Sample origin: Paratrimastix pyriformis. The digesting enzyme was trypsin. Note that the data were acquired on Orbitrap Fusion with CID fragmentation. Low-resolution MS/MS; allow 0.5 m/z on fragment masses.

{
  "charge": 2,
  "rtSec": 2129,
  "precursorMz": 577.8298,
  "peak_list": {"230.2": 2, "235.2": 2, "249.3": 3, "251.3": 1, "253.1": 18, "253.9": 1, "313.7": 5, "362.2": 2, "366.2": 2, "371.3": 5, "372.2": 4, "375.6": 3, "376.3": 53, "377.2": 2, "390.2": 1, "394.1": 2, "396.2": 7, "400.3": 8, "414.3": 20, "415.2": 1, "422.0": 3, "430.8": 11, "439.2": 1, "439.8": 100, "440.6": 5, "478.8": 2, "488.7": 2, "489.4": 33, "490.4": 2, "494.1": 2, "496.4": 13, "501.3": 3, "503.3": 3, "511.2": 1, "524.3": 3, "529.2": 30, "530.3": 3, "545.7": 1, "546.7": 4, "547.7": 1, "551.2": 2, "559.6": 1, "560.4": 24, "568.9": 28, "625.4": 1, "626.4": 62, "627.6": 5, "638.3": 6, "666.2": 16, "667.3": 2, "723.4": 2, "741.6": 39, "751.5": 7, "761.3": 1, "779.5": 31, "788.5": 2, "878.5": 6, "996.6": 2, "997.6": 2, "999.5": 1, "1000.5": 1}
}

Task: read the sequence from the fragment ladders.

The neutral mass of the precursor (m/z 577.8298, 2+) is 1153.645 Da.

y ions read from the C-terminal end; the starting point is water plus a proton (19.018):
y1 376.3: +357.3 = K(+229.16)
y2 489.4: +113.1 = L/I
y3 626.4: +137.0 = H
y4 741.6: +115.2 = D
y5 878.5: +136.9 = H
From the end of the y ladder to the whole peptide (MH+): 276.2 = possibly E + F, or E + M(+15.99), or L/I + Y (order not shown)

In the b series, reading runs from the N-terminus and begins at a proton (1.007):
b 414.3: +413.3 = a gap, not read here
b 529.2: +114.9 = D
b 666.2: +137.0 = H
b 779.5: +113.3 = L/I
What remains between the final b ion and the whole peptide (MH+, less water)? 357.1 = K(+229.16)

That gives [276.2]HDHLK[TMT6plex]; these steps do not settle the rest. Any L could be I.

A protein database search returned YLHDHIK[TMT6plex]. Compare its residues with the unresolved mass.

The gap of 276.2 is YL, calculated 276.147.
Calculated mass 1153.645 Da; observed 1153.645 Da.

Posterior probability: 0.99
Labelled peaks: 249.3 -> a2, 371.3 -> y4++, 376.3 -> y1, 377.2 -> y1 13C, 396.2 -> b3-H2O, 414.3 -> b3, 415.2 -> b3 13C, 430.8 -> y5-H2O++, 439.8 -> y5++, 489.4 -> y2, 490.4 -> y2 13C, 496.4 -> y6++, 501.3 -> a4, 529.2 -> b4, 530.3 -> b4 13C, 568.9 -> precursor-H2O++, 626.4 -> y3, 638.3 -> a5, 666.2 -> b5, 667.3 -> b5 13C, 741.6 -> y4, 779.5 -> b6, 878.5 -> y5